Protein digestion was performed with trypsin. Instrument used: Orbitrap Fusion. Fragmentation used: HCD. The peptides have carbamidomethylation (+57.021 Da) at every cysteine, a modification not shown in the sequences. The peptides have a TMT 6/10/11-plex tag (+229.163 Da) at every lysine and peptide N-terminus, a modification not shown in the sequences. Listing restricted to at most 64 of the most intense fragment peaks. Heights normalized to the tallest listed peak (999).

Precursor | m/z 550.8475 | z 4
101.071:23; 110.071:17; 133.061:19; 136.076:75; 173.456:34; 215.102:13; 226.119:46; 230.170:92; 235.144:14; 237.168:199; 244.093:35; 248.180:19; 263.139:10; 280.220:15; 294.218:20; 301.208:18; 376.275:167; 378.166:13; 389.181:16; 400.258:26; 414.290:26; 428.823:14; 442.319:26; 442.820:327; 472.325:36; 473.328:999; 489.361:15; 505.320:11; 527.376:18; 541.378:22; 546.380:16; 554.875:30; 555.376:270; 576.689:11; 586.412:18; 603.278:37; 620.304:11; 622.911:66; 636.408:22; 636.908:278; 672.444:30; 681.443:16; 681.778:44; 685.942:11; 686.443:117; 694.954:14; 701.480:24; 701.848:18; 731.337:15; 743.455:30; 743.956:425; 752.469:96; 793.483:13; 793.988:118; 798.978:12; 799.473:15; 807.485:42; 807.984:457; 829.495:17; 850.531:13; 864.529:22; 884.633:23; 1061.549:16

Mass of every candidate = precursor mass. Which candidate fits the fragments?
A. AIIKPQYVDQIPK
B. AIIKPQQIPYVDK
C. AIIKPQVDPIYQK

The answer is A, AIIKPQYVDQIPK. For the b and y ions, the match counts are 16 for A, 7 for B and 7 for C.

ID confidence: 99%
Matched peaks: 376.275 y1 | 473.328 y2 | 237.168 y2(2+) | 586.412 y3 | 829.495 y5 | 301.208 b1 | 414.290 b2 | 527.376 b3 | 884.633 b4 | 442.820 b4(2+) | 555.376 b6(2+) | 636.908 b7(2+) | 686.443 b8(2+) | 743.956 b9(2+) | 807.984 b10(2+) | 864.529 b11(2+) | 798.978 b10-18(2+) | 799.473 b10-17(2+) | 215.102 VD internal | 226.119 PQ internal | 235.144 YV-28 internal | 244.093 DQ internal | 263.139 YV internal | 378.166 YVD internal | 389.181 PQY internal | 603.278 PQYVD internal | 731.337 PQYVDQ internal | 101.071 imm. Q | 136.076 imm. Y | 230.170 whole tag